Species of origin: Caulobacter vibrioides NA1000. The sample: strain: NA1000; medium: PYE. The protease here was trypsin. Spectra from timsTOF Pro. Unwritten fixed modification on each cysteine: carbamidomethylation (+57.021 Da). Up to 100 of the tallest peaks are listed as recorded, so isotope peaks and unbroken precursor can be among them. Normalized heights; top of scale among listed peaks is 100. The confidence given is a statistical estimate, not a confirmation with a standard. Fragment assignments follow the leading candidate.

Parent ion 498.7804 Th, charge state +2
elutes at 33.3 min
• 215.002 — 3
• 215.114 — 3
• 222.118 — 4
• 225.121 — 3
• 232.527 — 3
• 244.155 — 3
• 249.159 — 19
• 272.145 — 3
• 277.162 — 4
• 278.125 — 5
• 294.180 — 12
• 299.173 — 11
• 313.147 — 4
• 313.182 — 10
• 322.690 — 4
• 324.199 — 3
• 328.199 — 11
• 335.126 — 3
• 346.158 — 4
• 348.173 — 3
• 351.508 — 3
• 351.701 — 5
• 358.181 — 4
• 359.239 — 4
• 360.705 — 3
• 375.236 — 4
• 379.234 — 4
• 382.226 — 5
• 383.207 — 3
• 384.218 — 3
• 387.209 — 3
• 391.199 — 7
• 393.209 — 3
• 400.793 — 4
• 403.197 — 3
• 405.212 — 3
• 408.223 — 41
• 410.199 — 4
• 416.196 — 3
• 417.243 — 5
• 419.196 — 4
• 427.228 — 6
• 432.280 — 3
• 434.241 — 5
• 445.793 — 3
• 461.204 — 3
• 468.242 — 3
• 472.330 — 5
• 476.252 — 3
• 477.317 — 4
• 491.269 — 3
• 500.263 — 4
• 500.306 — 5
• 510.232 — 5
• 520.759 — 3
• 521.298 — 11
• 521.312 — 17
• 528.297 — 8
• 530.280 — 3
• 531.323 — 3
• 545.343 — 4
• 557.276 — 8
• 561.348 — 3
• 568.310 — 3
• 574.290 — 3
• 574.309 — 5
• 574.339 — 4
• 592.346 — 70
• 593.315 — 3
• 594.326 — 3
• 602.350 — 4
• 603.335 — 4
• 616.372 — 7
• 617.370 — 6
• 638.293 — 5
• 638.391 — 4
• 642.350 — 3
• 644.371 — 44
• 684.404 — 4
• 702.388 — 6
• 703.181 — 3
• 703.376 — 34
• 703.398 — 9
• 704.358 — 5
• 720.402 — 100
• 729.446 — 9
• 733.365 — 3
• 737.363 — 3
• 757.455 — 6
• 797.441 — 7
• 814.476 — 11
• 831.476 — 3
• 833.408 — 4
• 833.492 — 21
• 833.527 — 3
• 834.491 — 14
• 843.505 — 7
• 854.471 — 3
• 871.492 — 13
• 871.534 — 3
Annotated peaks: 294.180 -> y2, 408.223 -> y3, 521.312 -> y4, 592.346 -> y5, 720.402 -> y6, 360.705 -> y6^2, 833.492 -> y7, 417.243 -> y7^2, 405.212 -> b3, 476.252 -> b4, 703.376 -> b6, 391.199 -> y3-NH3, 833.408 -> b7-NH3, 249.159 -> a2, 299.173 -> internal-AIN, 427.228 -> internal-QAIN, 834.491 -> y7 isotope
Likeliest peptide: YLQAINFK
Estimated confidence: 99%
Modified residues: none | Formula: C48H73N11O12 | Error: +2.2 ppm | Matched intensity: 47% | Protein match: Ferritin-like superfamily protein (CCNA_03593, A0A0H3CDI1) | Protein positions: 356-363 | Precursor neutral mass: 995.546 Da